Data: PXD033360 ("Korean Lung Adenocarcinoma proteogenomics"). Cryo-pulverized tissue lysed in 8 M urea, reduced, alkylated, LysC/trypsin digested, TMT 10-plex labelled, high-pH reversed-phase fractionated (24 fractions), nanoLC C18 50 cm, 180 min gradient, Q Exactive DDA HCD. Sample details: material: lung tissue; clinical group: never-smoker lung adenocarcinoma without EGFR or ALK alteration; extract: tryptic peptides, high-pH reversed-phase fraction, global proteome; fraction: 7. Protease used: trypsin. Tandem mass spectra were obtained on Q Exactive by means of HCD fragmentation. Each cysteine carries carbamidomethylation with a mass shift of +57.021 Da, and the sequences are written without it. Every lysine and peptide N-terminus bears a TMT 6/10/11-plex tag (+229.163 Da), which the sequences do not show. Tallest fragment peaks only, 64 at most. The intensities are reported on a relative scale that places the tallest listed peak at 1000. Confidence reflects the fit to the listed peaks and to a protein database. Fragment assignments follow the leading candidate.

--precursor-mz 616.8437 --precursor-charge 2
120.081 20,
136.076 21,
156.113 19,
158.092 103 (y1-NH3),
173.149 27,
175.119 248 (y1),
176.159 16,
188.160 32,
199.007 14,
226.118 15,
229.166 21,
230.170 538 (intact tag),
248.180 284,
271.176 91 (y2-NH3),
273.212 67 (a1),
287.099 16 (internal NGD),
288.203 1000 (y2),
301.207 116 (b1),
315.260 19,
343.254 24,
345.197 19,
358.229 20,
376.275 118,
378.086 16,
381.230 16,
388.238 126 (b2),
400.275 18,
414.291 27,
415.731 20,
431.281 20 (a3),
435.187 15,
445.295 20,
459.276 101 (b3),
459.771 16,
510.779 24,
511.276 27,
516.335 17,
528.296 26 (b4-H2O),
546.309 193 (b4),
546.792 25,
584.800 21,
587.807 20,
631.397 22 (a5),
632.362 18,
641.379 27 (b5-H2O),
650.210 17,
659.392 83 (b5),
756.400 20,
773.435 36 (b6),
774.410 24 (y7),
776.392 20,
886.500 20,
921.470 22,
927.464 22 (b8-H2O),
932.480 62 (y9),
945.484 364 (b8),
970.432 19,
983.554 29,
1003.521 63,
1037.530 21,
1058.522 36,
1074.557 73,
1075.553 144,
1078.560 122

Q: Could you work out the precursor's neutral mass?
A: 1231.673 Da, i.e. (m/z − 1.00728) × 2.

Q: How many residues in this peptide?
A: The peptide is 10 residues long.

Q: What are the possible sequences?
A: ASASLNGDLR
Reliability: 0.99

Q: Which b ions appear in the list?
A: b1, b2, b3, b4, b5, b6 and b8.

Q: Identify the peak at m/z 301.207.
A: For m/z 301.207, the assignment is b1: the first residue (A), charge 1+.